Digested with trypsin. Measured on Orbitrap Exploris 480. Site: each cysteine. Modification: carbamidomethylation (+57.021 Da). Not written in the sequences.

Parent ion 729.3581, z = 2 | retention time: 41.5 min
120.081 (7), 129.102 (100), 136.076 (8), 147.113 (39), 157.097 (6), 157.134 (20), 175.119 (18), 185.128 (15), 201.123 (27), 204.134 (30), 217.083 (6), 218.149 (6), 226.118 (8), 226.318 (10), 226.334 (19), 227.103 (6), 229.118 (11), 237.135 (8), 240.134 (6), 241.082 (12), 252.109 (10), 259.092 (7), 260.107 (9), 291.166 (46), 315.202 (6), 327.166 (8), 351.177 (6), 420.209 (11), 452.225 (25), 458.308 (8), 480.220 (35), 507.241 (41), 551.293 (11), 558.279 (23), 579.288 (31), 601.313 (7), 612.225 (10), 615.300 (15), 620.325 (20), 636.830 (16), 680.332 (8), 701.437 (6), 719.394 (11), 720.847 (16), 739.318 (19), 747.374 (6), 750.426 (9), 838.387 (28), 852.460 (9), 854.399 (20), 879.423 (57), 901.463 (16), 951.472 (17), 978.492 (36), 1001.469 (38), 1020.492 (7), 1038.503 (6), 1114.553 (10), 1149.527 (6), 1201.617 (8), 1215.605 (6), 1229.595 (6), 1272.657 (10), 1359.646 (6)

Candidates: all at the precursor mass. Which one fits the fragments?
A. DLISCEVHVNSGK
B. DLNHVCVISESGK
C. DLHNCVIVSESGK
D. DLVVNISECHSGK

B.

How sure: 99%
Fragment matches: 129.102 y_1-H2O, 147.113 y_1, 201.123 a_2, 204.134 y_2, 217.083 internal SE, 229.118 b_2, 237.135 internal HV, 252.109 internal NH, 260.107 internal VC, 291.166 y_3, 351.177 internal NHV, 420.209 y_4, 452.225 a_4, 480.220 b_4, 507.241 y_5, 551.293 a_5, 558.279 y_10++, 579.288 b_5, 615.300 y_11++, 620.325 y_6, 719.394 y_7, 720.847 prec-NH3++, 739.318 b_6, 838.387 b_7, 879.423 y_8, 951.472 b_8, 978.492 y_9, 1020.492 b_9-H2O, 1038.503 b_9, 1149.527 b_10-H2O, 1229.595 y_11